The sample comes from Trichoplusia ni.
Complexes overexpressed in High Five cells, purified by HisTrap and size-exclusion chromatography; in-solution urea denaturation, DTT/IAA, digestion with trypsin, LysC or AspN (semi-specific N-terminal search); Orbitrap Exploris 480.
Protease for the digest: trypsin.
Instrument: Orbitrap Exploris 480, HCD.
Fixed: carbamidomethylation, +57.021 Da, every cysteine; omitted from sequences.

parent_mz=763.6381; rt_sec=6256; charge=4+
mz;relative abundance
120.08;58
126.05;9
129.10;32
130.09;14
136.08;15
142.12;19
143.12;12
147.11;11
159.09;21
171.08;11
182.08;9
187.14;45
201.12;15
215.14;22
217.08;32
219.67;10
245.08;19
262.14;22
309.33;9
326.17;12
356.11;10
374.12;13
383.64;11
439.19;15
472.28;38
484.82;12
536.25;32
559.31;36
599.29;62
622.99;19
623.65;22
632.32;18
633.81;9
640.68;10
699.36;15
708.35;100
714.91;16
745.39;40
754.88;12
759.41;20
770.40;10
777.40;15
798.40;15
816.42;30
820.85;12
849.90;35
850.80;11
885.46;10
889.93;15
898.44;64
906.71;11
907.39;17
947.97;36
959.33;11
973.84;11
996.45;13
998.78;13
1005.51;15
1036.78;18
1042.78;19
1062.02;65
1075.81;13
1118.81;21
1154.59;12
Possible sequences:
  AETWRCLATLRGHAGDVLDLAWSPLDK, 0.90
PTMs: only the fixed ones | Precursor mass error: -5.3 ppm | Intensity explained: 42% | Bonds covered: 9 of 26 | Protein: Protein HIRA (LOC113508766, A0A7E5X5C0) | Protein positions: 132-158 | Neutral mass: 3050.523 Da
Marked peaks: {"y1-H2O": 129.10, "y1-NH3": 130.09, "y1": 147.11, "immonium W": 159.09, "TL-CO internal": 187.14, "TL internal": 215.14, "y2": 262.14, "PLD internal": 326.17, "y4": 472.28, "y5": 559.31, "b16+++": 599.29, "b17+++": 632.32, "b12-H2O++": 699.36, "y6": 745.39, "y7": 816.42, "b16++": 898.44, "b17++": 947.97, "b19++": 1062.02}